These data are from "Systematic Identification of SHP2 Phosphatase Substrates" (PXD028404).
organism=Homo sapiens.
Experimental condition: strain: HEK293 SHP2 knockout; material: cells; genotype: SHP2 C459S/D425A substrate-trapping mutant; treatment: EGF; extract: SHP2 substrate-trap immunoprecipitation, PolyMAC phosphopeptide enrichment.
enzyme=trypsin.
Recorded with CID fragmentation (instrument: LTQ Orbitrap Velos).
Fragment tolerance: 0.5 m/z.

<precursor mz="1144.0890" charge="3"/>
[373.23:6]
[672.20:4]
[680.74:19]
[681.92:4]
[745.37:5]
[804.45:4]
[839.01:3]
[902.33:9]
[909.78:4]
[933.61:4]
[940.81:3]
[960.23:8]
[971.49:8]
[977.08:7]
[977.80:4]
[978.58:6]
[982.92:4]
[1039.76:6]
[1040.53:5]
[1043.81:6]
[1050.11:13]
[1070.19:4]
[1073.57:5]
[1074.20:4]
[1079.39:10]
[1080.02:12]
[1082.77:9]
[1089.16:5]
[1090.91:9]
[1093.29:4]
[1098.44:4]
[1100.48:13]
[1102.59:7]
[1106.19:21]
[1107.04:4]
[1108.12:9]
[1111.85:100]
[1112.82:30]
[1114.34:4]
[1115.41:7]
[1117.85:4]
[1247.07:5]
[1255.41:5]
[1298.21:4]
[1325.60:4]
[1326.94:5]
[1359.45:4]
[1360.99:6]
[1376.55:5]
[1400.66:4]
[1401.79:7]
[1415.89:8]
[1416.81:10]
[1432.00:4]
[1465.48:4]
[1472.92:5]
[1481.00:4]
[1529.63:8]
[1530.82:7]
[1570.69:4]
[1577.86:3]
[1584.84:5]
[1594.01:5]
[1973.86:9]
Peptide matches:
#1 GEAEQS[Phospho]EEEADEEDKAEDAREEEY[Phospho]EPEK (very likely)
Modified residues: phosphorylation on S6 and phosphorylation on Y24 | Molecular formula: C131H198N34O70P2 | Monoisotopic mass: 3429.2454 Da | Precursor mass error: -0.1 ppm | Intensity explained: 39% | Protein: Microtubule-associated protein 1B (MAP1B, P46821) | Species: Homo sapiens | Measured neutral mass: 3429.245 Da
Peak identities: {"y3": 373.23, "y5": 745.37, "y10": 1359.45, "y10++": 680.74, "y14++": 902.33, "b11": 1255.41, "b25++": 1529.63, "y8-H2O": 1114.34, "y8-NH3": 1115.41, "y17-H2O++": 1079.39, "b18-H3PO4": 1973.86, "b24-H3PO4++": 1415.89, "b25-H3PO4++": 1481.00, "b27-H3PO4++": 1594.01, "precursor-H3PO4+++": 1111.85}